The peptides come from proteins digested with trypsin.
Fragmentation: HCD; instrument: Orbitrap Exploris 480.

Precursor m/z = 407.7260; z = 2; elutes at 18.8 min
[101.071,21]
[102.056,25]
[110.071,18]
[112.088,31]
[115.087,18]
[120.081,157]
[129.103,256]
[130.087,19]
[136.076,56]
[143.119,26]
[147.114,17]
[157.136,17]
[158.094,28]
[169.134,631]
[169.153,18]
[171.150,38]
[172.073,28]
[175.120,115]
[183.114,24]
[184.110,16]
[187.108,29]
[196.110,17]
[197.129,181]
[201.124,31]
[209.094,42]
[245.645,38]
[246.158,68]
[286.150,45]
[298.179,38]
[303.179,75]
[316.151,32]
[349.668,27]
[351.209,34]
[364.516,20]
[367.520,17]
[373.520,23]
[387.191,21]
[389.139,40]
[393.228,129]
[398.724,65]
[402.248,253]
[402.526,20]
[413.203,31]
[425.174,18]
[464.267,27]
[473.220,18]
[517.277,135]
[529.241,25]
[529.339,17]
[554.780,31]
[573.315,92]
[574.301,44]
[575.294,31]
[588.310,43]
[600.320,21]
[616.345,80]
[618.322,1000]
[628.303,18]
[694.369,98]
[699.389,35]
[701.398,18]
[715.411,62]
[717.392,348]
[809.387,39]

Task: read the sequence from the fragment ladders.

With a charge of 2+, the precursor at m/z 407.7260 amounts to 813.437 Da as a neutral molecule.

In the y series, reading runs from the C-terminus and begins at water plus a proton (19.018):
y1 175.120: +156.102 = R
y(n) 303.179: +128.059 = perhaps Q, or A + G (order unknown)
y(n) 402.248: +99.069 = V
y(n) 517.277: +115.029 = D
y(n) 618.322: +101.045 = T
y(n) 717.392: +99.070 = V
Spacing between the final y ion and MH+: 97.05 = P

b ions in order from the N-terminus, measured from a proton (1.007):
b2 197.129: +196.122 = perhaps P + V (order unknown)
b3 298.179: +101.050 = T
b4 413.203: +115.024 = D

Putting the steps together: PVTDV<128.059>R. This is not a full sequence.

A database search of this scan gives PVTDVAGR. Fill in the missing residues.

AG accounts for the 128.059 gap (calc. 128.059).
Its calculated mass is 813.434 Da, and the precursor gives 813.437.

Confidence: 99%
What each peak is: 112.09 = immonium R-NH3; 158.09 = y1-NH3; 169.13 = a2; 175.12 = y1; 183.11 = internal VT-H2O; 197.13 = b2; 201.12 = internal VT; 286.15 = y3-NH3; 298.18 = b3; 303.18 = y3; 316.15 = internal VTD; 387.19 = internal TDVA; 398.72 = p-H2O(2+); 402.25 = y4; 413.20 = b4; 517.28 = y5; 618.32 = y6; 717.39 = y7